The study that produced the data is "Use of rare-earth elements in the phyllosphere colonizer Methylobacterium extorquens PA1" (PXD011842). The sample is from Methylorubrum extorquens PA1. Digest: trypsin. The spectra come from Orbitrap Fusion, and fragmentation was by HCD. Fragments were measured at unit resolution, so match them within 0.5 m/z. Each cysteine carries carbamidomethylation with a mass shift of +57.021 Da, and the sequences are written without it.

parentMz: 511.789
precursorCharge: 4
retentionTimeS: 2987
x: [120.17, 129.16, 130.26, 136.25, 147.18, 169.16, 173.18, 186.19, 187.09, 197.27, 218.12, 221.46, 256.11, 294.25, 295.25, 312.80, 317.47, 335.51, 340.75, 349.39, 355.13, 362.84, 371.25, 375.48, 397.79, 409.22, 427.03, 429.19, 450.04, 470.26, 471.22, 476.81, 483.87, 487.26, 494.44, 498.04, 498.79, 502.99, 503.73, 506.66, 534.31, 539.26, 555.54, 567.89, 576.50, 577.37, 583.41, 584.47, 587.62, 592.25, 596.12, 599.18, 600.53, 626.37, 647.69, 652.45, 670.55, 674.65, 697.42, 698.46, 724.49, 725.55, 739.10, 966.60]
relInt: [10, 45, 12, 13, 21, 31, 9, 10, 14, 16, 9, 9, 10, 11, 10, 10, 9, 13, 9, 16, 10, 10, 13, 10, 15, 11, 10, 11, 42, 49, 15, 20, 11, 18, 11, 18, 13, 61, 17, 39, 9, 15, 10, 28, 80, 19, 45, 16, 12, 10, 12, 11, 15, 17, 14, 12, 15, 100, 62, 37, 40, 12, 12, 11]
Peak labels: 120.17 immonium F, 136.25 immonium Y, 147.18 y1, 186.19 b3++, 294.25 y2, 349.39 b6++, 362.84 y6++, 371.25 b3, 397.79 b7++, 427.03 y7++, 450.04 y12+++, 470.26 b4, 471.22 b4 isotope, 483.87 y8++, 576.50 y10++, 583.41 b5, 584.47 b5 isotope, 674.65 y12++, 697.42 b6, 724.49 y6, 725.55 y6 isotope, 966.60 y8
Call: VRDVLNPVGQNKPGLYFK
Assignment confidence: 99%
Mods: none; Intensity explained: 47%; Backbone bonds with an ion: 11 of 17; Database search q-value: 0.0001; Observed mass: 2043.127 Da